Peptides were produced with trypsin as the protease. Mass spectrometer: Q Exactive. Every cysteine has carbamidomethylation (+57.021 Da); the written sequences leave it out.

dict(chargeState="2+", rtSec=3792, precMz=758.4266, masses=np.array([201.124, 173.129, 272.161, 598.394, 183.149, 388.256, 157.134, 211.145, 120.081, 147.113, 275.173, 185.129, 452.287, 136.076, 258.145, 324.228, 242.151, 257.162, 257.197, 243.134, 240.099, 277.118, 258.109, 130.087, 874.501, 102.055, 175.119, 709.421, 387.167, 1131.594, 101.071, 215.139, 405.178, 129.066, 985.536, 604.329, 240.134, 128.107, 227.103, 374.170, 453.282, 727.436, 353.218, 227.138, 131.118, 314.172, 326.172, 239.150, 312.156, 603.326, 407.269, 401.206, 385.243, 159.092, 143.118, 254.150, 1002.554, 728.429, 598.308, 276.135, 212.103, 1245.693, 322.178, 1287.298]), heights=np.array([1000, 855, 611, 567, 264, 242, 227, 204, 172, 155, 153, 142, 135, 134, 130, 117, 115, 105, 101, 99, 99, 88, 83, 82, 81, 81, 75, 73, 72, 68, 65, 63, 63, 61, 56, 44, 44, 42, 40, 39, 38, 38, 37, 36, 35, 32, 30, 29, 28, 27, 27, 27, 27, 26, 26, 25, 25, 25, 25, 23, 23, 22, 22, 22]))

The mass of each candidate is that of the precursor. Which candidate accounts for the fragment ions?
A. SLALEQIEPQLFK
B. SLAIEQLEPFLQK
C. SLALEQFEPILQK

Best fit: C

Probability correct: 0.99
Ions assigned:
imm Q: 101.071
imm E: 102.055
imm F: 120.081
y1-NH3: 130.087
y1: 147.113
int LA-CO: 157.134
a2: 173.129
int PI-CO: 183.149
int LA: 185.129
b2: 201.124
int PI: 211.145
int LE-CO: 215.139
int EP: 227.103
int EQ-H2O: 240.099
int LQ: 242.151
int LE: 243.134
b3-H2O: 254.150
y2-H2O: 257.162
int EQ: 258.109
y2-NH3: 258.145
b3: 272.161
y2: 275.173
int QF: 276.135
int FE: 277.118
int ALE: 314.172
int PIL: 324.228
int FEP: 374.170
b4: 385.243
int EQF-H2O: 387.167
y3: 388.256
int EQF: 405.178
int PILQ: 452.287
y5: 598.394
y6-H2O: 709.421
y6: 727.436
y7: 874.501
y8-NH3: 985.536
y8: 1002.554
y9: 1131.594